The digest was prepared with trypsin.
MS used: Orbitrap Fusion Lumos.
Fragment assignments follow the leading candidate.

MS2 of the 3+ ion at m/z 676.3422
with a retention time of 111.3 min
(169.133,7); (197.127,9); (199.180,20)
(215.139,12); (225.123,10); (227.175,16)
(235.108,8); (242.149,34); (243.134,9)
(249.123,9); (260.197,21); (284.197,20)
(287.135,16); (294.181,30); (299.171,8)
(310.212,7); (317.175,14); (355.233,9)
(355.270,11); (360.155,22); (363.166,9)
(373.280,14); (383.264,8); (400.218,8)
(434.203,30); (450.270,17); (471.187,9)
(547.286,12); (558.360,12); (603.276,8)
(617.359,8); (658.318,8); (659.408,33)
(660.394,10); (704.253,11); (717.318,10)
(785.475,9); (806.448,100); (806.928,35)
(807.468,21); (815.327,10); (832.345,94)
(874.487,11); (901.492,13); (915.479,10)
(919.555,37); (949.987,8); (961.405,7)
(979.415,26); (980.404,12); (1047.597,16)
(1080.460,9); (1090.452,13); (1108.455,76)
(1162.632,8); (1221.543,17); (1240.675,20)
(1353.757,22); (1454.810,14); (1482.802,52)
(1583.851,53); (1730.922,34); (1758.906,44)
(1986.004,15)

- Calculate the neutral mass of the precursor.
  Neutral mass = 3 × (m/z − 1.00728) = 2026.005 Da.

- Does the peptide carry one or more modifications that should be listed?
  None to report.

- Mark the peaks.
  260.197 y(2) +LK
373.280 y(3) +I
558.360 y(5) +NA
659.408 y(6) +T
919.555 y(8) +IF
603.276 b(5)
717.318 b(6) +N
832.345 b(7) +D
979.415 b(8) +F
1108.455 b(9) +E
1221.543 b(10) +I
355.270 y(3)-H2O
815.327 b(7)-NH3
961.405 b(8)-H2O
1090.452 b(9)-H2O
1080.460 a(9)
287.135 int(TNA)
299.171 int(NAI)
360.155 int(PDF)
363.166 int(FTN)
400.218 int(TNAI)
434.203 int(FTNA)
704.253 int(PDFDND)

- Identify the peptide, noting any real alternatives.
  1. KPDFDNDFEIFTNAILK	very high, 99%

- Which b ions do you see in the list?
  b5, b6, b7, b8, b9 and b10.

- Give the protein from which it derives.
  AAA+ ATPase domain-containing protein (g.40553, A0A1B6F8M3, Cuerna arida), residues 434 to 450; it is shared, with other genes numbering 1.

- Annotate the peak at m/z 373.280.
  The ion y(3) accounts for m/z 373.280: the last 3 residues (ILK), charge 1+.

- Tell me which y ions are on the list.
  y2, y3, y5, y6 and y8.